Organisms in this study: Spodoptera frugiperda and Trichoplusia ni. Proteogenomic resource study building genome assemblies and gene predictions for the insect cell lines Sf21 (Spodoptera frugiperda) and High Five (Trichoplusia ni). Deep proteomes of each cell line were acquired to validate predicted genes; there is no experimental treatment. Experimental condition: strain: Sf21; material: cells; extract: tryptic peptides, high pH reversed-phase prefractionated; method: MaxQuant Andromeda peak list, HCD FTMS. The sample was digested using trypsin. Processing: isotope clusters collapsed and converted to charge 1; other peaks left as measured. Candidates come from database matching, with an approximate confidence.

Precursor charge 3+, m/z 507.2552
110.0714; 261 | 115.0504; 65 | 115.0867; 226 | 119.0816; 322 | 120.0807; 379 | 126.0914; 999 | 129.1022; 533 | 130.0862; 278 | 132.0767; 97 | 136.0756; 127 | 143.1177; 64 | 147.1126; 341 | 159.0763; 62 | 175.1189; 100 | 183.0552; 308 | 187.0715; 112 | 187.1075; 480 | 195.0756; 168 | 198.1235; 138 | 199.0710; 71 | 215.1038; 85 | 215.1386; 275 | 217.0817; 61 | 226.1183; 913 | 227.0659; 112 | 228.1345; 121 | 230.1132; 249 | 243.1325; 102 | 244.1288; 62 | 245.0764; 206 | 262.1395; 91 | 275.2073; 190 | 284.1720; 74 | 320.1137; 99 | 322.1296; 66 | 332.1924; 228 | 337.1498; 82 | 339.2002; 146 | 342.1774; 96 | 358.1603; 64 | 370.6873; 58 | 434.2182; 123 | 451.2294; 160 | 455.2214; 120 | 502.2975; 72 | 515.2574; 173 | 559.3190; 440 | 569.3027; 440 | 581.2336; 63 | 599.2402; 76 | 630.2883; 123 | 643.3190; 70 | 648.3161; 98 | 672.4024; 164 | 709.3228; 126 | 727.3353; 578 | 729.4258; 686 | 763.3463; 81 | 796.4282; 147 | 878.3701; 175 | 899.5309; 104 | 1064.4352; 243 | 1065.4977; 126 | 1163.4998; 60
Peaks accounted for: [(147.1126, "y1 +K"), (284.1720, "y2 +H"), (515.2574, "y5 +GSS"), (630.2883, "y6 +D"), (727.3353, "y7 +P"), (230.1132, "b2 +TQ"), (455.2214, "b4 +PQ"), (129.1022, "y1-18"), (130.0862, "y1-17"), (709.3228, "y7-18"), (110.0714, "imm H")]
Peptide: TQPQPQIPDGSSHK
Reliability: 99%
Modified residues: none
Chemical formula: C64H102N20O23
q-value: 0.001
Protein match: NADH dehydrogenase [ubiquinone] 1 alpha subcomplex subunit 7 (LOC118274545, A0A2H1V8C9)
Protein positions: 41-54
Species: Spodoptera frugiperda
Order not fixed by the main ion series: T1-Q2, P3-Q4, P5-I7, G10-S12